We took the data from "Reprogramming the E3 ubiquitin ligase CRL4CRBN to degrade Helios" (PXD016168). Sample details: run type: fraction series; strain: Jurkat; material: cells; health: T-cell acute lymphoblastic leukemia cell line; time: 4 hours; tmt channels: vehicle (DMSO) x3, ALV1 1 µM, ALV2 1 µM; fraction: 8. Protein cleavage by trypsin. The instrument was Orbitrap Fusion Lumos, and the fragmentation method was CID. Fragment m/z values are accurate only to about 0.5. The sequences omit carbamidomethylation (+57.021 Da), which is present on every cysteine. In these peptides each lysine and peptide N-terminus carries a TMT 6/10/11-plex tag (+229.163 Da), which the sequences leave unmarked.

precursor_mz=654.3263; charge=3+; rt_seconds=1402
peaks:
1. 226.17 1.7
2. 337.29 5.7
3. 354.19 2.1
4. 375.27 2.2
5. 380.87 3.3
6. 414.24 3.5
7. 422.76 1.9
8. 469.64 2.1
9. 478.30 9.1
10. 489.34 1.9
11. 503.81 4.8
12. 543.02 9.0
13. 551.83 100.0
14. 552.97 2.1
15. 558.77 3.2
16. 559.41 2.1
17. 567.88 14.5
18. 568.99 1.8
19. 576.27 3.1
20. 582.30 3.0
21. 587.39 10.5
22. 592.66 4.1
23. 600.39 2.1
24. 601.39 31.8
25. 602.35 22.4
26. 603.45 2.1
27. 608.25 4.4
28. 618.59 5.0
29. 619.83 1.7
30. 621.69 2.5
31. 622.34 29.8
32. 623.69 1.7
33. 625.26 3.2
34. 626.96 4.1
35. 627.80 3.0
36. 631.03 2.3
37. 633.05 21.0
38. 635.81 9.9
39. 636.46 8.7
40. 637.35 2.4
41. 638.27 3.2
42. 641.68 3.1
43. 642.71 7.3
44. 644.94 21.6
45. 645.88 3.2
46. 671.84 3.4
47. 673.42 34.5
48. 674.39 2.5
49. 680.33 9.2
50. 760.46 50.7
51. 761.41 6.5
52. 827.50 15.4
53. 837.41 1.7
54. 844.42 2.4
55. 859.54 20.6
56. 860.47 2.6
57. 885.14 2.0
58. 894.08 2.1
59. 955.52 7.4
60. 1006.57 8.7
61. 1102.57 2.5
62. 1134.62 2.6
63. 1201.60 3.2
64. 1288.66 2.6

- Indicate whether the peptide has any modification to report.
  Yes. To report: oxidation on M7.

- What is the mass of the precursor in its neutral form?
  The value is 1959.957 Da, the product of (m/z − 1.00728) and 3.

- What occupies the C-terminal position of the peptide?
  Arginine, R.

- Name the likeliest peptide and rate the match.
  ENEPQQM[Oxidation]VSPSNSLR
Confidence: very high, 99%
Runners-up: none found

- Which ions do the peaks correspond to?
  - y3, 375.27
- y4, 489.34
- y5, 576.27
- y6, 673.42
- y6^2, 337.29
- y7, 760.46
- y7^2, 380.87
- y8, 859.54
- y9, 1006.57
- y9^2, 503.81
- y10, 1134.62
- y10^2, 567.88
- y12^2, 680.33
- b5, 827.50
- b6, 955.52
- b6^2, 478.30
- b7, 1102.57
- b7^2, 551.83
- b8, 1201.60
- b8^2, 601.39
- b9, 1288.66
- b9^2, 644.94
- b14^2, 894.08
- b7-H2O^2, 543.02
- b9-H2O^2, 635.81
- y6 13C, 674.39
- y7 13C, 761.41
- y8 13C, 860.47

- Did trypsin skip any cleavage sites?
  No missed cleavages.